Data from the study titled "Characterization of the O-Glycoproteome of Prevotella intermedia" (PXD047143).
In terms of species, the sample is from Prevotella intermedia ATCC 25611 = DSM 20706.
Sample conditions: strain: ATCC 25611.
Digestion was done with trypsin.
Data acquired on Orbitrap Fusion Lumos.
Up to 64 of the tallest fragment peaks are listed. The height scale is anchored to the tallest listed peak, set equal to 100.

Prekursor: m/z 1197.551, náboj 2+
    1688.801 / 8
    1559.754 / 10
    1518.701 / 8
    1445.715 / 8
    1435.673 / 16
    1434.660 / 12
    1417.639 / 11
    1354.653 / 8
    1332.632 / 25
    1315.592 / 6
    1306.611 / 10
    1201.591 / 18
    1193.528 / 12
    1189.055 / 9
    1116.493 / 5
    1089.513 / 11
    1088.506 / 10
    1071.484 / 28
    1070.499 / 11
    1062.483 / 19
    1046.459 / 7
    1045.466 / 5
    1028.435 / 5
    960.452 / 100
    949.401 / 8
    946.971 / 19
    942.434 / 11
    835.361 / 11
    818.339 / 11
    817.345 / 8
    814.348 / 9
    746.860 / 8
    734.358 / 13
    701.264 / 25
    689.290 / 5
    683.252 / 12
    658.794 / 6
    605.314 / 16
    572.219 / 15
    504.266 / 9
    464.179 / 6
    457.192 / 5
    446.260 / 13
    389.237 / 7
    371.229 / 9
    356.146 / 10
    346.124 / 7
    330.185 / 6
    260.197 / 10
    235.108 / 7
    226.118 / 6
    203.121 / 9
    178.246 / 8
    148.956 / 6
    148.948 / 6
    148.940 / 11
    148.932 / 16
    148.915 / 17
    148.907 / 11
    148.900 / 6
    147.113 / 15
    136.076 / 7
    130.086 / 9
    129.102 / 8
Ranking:
  YANDNKENIMLQPEETDEIK (confidence 0.90)
Elemental formula: C101H160N26O39S
Theoretical neutral mass: 2393.1057 Da
Share of listed intensity explained: 74%
Bonds covered: 15 of 19
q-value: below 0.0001
Annotated peaks:
mz,ion
129.102,y(1)-H2O
130.086,y(1)-NH3
136.076,immonium Y
147.113,y(1)
226.118,internal QP
235.108,b(2)
260.197,y(2)
346.124,internal ETD
356.146,internal PEE
371.229,y(3)-H2O
389.237,y(3)
457.192,internal PEET
464.179,b(4)
504.266,y(4)
572.219,internal PEETD
605.314,y(5)
689.290,b(6)-NH3
701.264,internal PEETDE
734.358,y(6)
817.345,b(7)-H2O
818.339,b(7)-NH3
835.361,b(7)
942.434,y(8)-H2O
949.401,b(8)
960.452,y(8)
1045.466,b(9)-NH3
1062.483,b(9)
1070.499,y(9)-H2O
1071.484,y(9)-NH3
1088.506,y(9)
1089.513,y(9) 13C
1189.055,precursor-NH3(2+)
1193.528,b(10)
1201.591,y(10)
1306.611,b(11)
1315.592,y(11)-NH3
1332.632,y(11)
1417.639,b(12)-NH3
1434.660,b(12)
1435.673,b(12) 13C
1445.715,y(12)
1559.754,y(13)
1688.801,y(14)